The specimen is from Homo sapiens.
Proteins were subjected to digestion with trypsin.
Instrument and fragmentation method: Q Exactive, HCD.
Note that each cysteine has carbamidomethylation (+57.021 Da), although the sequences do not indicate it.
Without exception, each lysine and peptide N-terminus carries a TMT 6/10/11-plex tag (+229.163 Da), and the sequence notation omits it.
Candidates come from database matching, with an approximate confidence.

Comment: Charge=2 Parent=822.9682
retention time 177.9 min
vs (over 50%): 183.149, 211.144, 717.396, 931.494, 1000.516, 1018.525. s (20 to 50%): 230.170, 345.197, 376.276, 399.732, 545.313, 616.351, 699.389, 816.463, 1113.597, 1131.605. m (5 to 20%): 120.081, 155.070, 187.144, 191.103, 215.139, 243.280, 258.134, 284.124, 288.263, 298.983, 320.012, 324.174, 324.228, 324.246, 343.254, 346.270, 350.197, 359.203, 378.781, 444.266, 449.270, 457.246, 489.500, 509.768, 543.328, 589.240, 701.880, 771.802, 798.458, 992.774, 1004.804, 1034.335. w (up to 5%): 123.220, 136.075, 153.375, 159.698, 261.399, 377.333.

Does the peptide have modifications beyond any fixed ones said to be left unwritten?
No modification to report.

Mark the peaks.
y(2) +TA (191.10), b(1) +D (345.20), b(2) +V (444.27), b(3) +T (545.31), b(4) +A (616.35), b(5) +T (717.40), b(6) +V (816.46), b(7) +D (931.49), b(8) +S (1018.53), b(9) +L (1131.61), b(5)-H2O (699.39), b(6)-H2O (798.46), b(8)-H2O (1000.52), b(9)-H2O (1113.60), int. LP-CO (183.15), int. IT-CO (187.14), int. LP (211.14), int. IT (215.14), int. LPL (324.23), whole tag (230.17)

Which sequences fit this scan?
DVTATVDSLPLITA
Assignment confidence: very strong, 99%
Close rivals: none close

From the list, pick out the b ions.
b1, b2, b3, b4, b5, b6, b7, b8 and b9.

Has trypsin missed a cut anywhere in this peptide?
None.